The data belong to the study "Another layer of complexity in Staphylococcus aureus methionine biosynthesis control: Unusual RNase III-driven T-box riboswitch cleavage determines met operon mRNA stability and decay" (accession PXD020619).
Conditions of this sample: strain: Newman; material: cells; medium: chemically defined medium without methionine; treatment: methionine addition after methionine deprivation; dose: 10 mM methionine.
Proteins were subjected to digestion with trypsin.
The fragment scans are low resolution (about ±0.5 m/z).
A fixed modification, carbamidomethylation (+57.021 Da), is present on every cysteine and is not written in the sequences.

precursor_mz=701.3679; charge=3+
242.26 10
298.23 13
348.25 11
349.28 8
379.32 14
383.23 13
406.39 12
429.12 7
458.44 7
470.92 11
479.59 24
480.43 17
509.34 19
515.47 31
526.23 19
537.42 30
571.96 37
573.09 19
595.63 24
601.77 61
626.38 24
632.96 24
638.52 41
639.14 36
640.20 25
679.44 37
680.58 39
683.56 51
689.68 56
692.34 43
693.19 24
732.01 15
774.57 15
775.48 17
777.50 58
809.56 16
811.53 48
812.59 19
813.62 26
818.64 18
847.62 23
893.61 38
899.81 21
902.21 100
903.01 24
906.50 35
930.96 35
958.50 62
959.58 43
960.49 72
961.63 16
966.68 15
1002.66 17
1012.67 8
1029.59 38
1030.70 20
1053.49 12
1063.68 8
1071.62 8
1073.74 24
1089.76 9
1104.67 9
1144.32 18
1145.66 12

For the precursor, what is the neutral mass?
Applying (m/z − 1.00728) × 3 yields 2101.082 Da.

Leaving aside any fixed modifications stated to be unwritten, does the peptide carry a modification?
Affirmative: a heavy SILAC label on K6 and a heavy SILAC label on R19.

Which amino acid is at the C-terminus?
It is arginine (R).

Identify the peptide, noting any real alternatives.
#1 GIEPNK[Label:13C(6)15N(2)]AEIIAFNGNFHGR[Label:13C(6)15N(4)], confident

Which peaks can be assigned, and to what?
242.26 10 y2
298.23 13 n/a
348.25 11 n/a
349.28 8 n/a
379.32 14 y3
383.23 13 n/a
406.39 12 y7^2
429.12 7 n/a
458.44 7 n/a
470.92 11 n/a
479.59 24 n/a
480.43 17 n/a
509.34 19 y4-17
515.47 31 y9^2
526.23 19 y4
537.42 30 b10^2
571.96 37 y10^2
573.09 19 n/a
595.63 24 n/a
601.77 61 y16^3
626.38 24 n/a
632.96 24 n/a
638.52 41 n/a
639.14 36 n/a
640.20 25 n/a
679.44 37 y6-18
680.58 39 n/a
683.56 51 n/a
689.68 56 n/a
692.34 43 n/a
693.19 24 n/a
732.01 15 b14^2
774.57 15 n/a
775.48 17 n/a
777.50 58 n/a
809.56 16 n/a
811.53 48 y7
812.59 19 y7+i
813.62 26 n/a
818.64 18 n/a
847.62 23 b8
893.61 38 n/a
899.81 21 n/a
902.21 100 y16^2
903.01 24 n/a
906.50 35 n/a
930.96 35 b17^2
958.50 62 y8
959.58 43 n/a
960.49 72 b9
961.63 16 b9+i
966.68 15 y17^2
1002.66 17 n/a
1012.67 8 y9-17
1029.59 38 y9
1030.70 20 y9+i
1053.49 12 n/a
1063.68 8 n/a
1071.62 8 n/a
1073.74 24 b10
1089.76 9 n/a
1104.67 9 n/a
1144.32 18 n/a
1145.66 12 n/a

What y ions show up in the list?
y2, y3, y4, y7, y8, y9, y10, y16 and y17.

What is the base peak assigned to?
m/z 902.21 corresponds to y16^2, i.e. the last 16 residues (PNKAEIIAFNGNFHGR), charge 2+.

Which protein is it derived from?
Ornithine aminotransferase 2 (rocD2, P60297), residues 126 to 144.